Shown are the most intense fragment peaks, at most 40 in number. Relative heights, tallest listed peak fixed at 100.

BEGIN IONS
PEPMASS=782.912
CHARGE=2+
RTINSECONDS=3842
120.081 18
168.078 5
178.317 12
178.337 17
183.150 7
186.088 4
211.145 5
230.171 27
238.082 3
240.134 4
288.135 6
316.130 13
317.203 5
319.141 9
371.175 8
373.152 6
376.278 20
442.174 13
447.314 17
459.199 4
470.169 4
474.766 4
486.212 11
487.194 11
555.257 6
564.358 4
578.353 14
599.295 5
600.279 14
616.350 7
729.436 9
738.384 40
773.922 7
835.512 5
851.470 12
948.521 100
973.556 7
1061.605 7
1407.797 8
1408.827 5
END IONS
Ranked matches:
- QGFGNLPIC(+57.02)MAK(+229.16) [high]
Formula: C66[13C]4H114N17[15N]O18S2; Theoretical neutral mass: 1563.8104 Da; Intensity explained: 74%; Backbone bonds with an ion: 8 of 11; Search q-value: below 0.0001
Peak annotations:
y1 +K(+229.16)	376.278
y2 +A	447.314
y3 +M	578.353
y4 +C(+57.02)	738.384
y5 +I	851.470
y6 +P	948.521
y6++	474.766
y7 +L	1061.605
b2 +QG	186.088
b2-H2O	168.078
b3-NH3	316.130
b4-NH3	373.152
b5-H2O	486.212
b5-NH3	487.194
b6-H2O	599.295
b6-NH3	600.279
int LP-CO	183.150
int LP	211.145
int FGN	319.141
int PIC(+57.02)	371.175
F immonium	120.081
tag ion	230.171

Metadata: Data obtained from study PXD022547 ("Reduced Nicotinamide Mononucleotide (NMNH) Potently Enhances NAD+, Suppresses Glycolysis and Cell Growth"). Material from Homo sapiens was analysed. Recorded for this sample: material: cultured cells. The digesting enzyme was trypsin. Fragmentation: HCD; instrument: Orbitrap Fusion Lumos.